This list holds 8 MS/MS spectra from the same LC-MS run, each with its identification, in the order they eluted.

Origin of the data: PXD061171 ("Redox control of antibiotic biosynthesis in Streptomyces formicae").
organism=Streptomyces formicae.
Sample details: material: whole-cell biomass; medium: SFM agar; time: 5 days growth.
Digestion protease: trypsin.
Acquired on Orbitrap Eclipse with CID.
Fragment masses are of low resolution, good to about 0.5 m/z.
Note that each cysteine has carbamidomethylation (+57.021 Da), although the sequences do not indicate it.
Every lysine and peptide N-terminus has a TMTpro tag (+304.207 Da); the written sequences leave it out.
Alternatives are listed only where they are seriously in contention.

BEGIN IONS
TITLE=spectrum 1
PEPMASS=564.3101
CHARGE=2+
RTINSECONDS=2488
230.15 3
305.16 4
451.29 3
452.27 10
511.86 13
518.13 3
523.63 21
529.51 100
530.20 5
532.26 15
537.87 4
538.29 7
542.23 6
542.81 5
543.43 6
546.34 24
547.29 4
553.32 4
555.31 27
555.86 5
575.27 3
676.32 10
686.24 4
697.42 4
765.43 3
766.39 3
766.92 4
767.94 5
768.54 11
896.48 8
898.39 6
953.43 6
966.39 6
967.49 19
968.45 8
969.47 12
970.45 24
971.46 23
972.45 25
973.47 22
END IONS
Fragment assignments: 518.13 y5; 575.27 y6 +G; 676.32 y7 +T; 452.27 b1 +F; 553.32 b2 +T; 697.42 b4 +GS; 768.54 b5 +A; 896.48 b6 +Q; 953.43 b7 +G; 555.31 parent-18^2+
Best hit: FTGSAQGR
How sure: 0.90
Residues the ladder does not order: none

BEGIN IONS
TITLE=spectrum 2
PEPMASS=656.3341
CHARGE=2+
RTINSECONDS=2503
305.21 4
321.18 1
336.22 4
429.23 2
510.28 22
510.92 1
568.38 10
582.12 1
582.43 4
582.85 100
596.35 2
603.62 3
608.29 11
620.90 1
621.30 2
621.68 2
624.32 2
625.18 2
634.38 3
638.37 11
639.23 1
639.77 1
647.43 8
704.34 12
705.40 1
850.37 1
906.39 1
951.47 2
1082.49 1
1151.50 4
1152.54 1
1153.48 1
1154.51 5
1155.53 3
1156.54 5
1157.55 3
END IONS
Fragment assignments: 704.34 y6; 608.29 b3 +TSD; 850.37 b6 +GGQ; 951.47 b7 +T; 705.40 y6 13C
Best hit: TSDGGQTWR
How sure: 0.90
Residues the ladder does not order: T1-D3, G4-Q6, W8-R9

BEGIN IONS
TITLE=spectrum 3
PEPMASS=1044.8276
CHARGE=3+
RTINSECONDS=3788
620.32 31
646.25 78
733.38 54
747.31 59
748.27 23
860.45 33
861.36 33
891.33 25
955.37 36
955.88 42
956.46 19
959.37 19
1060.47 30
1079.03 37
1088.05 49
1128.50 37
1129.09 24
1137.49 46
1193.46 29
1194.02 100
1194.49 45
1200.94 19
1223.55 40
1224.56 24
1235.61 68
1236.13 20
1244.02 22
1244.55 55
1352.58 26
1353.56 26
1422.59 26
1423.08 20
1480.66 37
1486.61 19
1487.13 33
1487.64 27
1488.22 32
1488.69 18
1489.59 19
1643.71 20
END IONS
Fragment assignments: 646.25 y6; 747.31 y7 +T; 860.45 y8 +I; 959.37 y9 +V; 1060.47 y10 +T; 1223.55 y11 +Y; 1352.58 y12 +E; 1489.59 y13 +H; 1200.94 y21^2+; 620.32 b3 +EGE; 733.38 b4 +L; 1480.66 b11; 1643.71 b12 +Y; 891.33 b13^2+ +H; 955.88 b14^2+ +E; 1137.49 b17^2+ +YTV; 1194.02 b18^2+ +I; 1244.55 b19^2+ +T; 1422.59 b23^2+; 748.27 y7 13C; 1224.56 y11 13C; 1353.56 y12 13C
Best hit: EGELPQQSSGYYHEYTVITPGSDDR
How sure: 0.99
Residues the ladder does not order: E1-E3, P5-Y11, P20-D23, D24-R25

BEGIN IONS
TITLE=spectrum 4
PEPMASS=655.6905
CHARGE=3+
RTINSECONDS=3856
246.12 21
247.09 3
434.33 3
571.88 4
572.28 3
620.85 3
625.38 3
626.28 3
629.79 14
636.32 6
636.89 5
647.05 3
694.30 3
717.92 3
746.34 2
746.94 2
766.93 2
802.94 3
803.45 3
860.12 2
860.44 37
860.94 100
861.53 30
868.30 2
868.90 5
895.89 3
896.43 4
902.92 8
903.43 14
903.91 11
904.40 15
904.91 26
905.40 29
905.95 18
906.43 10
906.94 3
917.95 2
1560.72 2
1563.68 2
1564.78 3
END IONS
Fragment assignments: 246.12 y2 +AR; 694.30 y6; 434.33 b1 +E; 571.88 b4^2+ +KFE; 636.32 b5^2+ +E; 717.92 b6^2+ +Y; 802.94 b8^2+ +GL; 860.94 b9^2+ +D; 896.43 b10^2+ +A
Best hit: EKFEEYGLDAR
How sure: 0.99
Residues the ladder does not order: K2-E4, G7-L8

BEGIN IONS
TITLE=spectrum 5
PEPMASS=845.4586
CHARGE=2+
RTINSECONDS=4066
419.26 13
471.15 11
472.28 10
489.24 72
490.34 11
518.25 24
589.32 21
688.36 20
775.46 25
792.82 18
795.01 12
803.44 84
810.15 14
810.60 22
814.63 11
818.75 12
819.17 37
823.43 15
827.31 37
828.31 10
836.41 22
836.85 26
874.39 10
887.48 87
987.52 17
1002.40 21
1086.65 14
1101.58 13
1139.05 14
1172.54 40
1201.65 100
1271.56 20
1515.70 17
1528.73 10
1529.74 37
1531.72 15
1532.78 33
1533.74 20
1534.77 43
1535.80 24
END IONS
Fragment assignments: 489.24 y4; 887.48 y8; 1002.40 y9 +D; 1101.58 y10 +V; 1172.54 y11 +A; 1271.56 y12 +V; 419.26 b1 +N; 518.25 b2 +V; 589.32 b3 +A; 688.36 b4 +V; 803.44 b5 +D; 874.39 b6 +A; 987.52 b7 +L; 1086.65 b8 +V; 1201.65 b9 +D; 1515.70 b12 +QGE; 471.15 y4-18; 775.46 a5; 836.41 parent-18^2+
Best hit: NVAVDALVDQGER
How sure: 0.99
Residues the ladder does not order: Q10-E12

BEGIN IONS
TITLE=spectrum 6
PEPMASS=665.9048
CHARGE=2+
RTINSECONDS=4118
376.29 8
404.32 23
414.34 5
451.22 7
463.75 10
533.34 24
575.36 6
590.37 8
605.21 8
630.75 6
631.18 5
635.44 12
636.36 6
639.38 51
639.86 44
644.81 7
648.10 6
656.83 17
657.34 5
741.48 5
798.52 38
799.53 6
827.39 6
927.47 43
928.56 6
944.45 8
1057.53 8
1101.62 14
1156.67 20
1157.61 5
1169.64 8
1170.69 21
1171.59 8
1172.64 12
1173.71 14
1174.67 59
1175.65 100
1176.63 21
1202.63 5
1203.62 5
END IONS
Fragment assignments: 741.48 y7; 798.52 y8 +G; 927.47 y9 +E; 404.32 b1 +V; 533.34 b2 +E; 590.37 b3 +G; 944.45 b7; 1057.53 b8 +L; 1156.67 b9 +V; 827.39 b6-18; 376.29 a1; 656.83 parent-18^2+; 799.53 y8 13C; 928.56 y9 13C; 1157.61 b9 13C
Best hit: VEGPASVLVR
How sure: 0.99
Residues the ladder does not order: P4-V7

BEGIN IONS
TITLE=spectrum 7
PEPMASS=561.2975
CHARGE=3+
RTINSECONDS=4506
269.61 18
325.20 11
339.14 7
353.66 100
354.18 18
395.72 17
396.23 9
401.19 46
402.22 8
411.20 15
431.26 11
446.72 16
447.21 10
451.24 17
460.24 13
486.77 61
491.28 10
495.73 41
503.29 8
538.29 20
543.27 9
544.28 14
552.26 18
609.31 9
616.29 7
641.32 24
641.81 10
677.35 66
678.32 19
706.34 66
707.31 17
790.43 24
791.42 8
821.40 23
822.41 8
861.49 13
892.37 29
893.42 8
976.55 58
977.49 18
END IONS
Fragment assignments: 401.19 y3 +PER; 538.29 y4 +H; 269.61 y4^2+; 609.31 y5 +A; 706.34 y6 +P; 353.66 y6^2+; 821.40 y7 +D; 411.20 y7^2+; 892.37 y8 +A; 446.72 y8^2+; 503.29 y9^2+ +I; 491.28 b1 +W; 677.35 b2 +W; 339.14 b2^2+; 790.43 b3 +I; 861.49 b4 +A; 976.55 b5 +D; 641.32 b8^2+ +PAH; 678.32 b2 13C; 707.31 y6 13C; 791.42 b3 13C; 822.41 y7 13C; 893.42 y8 13C; 977.49 b5 13C
Best hit: WWIADPAHPER
How sure: 0.99
Residues the ladder does not order: P9-R11

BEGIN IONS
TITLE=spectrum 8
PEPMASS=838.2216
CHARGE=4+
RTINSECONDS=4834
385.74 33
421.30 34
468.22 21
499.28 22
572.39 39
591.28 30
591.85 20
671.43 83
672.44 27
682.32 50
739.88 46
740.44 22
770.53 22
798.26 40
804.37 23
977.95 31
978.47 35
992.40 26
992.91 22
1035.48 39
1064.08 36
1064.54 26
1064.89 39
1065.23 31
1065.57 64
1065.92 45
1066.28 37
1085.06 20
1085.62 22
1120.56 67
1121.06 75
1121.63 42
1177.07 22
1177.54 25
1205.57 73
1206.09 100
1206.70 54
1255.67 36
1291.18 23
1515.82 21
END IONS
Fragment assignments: 591.28 y10^2+; 978.47 y14^2+; 1121.06 y17^2+ +GEV; 1177.54 y18^2+ +L; 1206.09 y19^2+ +G; 804.37 y19^3+; 1291.18 y21^2+ +AV; 992.40 y25^3+; 572.39 b3 +APV; 671.43 b4 +V; 770.53 b5 +V; 499.28 b8^2+ +AVG; 1085.62 b16^2+; 672.44 b4 13C
Best hit: APVVVAVGLGEVPEKDETYGTDALRR
How sure: 0.90
Residues the ladder does not order: P2-V3, A6-V7, G10-V12, P13-D16, E17-R26